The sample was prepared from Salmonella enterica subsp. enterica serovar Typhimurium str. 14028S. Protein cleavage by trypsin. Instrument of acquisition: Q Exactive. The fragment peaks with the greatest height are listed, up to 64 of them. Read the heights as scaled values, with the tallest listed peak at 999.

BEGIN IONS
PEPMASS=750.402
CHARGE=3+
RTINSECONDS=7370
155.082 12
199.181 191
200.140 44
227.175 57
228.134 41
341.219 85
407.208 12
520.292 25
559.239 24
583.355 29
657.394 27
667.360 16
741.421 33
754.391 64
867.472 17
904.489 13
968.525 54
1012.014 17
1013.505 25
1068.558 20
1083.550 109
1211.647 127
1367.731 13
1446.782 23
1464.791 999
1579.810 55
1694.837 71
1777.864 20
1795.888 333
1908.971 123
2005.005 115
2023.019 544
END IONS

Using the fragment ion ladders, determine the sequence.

The precursor, m/z 750.402 with charge state 3+, has neutral mass 2248.184 Da.

Take water plus a proton (19.018) as the start and read the y series from the C-terminus:
y 407.208: +388.190 = a gap, left open
y 520.292: +113.084 = L/I
y 667.360: +147.068 = F
y 754.391: +87.031 = S
y 867.472: +113.081 = L/I
y 968.525: +101.053 = T
y 1083.550: +115.025 = D
y 1211.647: +128.097 = K
y 1367.731: +156.084 = possibly R, or G + V (order not shown)
y 1464.791: +97.060 = P
y 1579.810: +115.019 = D
y 1694.837: +115.027 = D
y 1795.888: +101.051 = T
y 1908.971: +113.083 = L/I
y 2023.019: +114.048 = N
MH+ minus the last y ion: 226.17 = a gap consistent with L/I + L/I

The b series goes from the N-terminus, and its starting value is a proton (1.007):
b2 227.175: +226.168 = a gap consistent with L/I + L/I
b3 341.219: +114.044 = N

Putting the steps together: <gap 226.168>NLTDDP<gap 156.084>KDTLSFL<gap 388.190>. This is not a full sequence. Leu and Ile weigh the same, so both are written L.

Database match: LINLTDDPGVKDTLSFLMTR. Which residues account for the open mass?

226.168 = LI (calculated 226.168)
156.084 = GV (calculated 156.090)
388.190 = MTR (calculated 388.189)
The peptide's calculated mass is 2248.177 Da.

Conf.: firm, 99%
Peak assignments: 155.082 (int. PG), 199.181 (a2+), 200.140 (int. IN-CO), 227.175 (b2+), 228.134 (int. IN), 341.219 (b3+), 407.208 (y3+), 520.292 (y4+), 667.360 (y5+), 754.391 (y6+), 867.472 (y7+), 968.525 (y8+), 1012.014 (y18++), 1068.558 (y19++), 1083.550 (y9+), 1211.647 (y10+), 1367.731 (y12+), 1446.782 (y13-H2O+), 1464.791 (y13+), 1579.810 (y14+), 1694.837 (y15+), 1777.864 (y16-H2O+), 1795.888 (y16+), 1908.971 (y17+), 2005.005 (y18-H2O+), 2023.019 (y18+)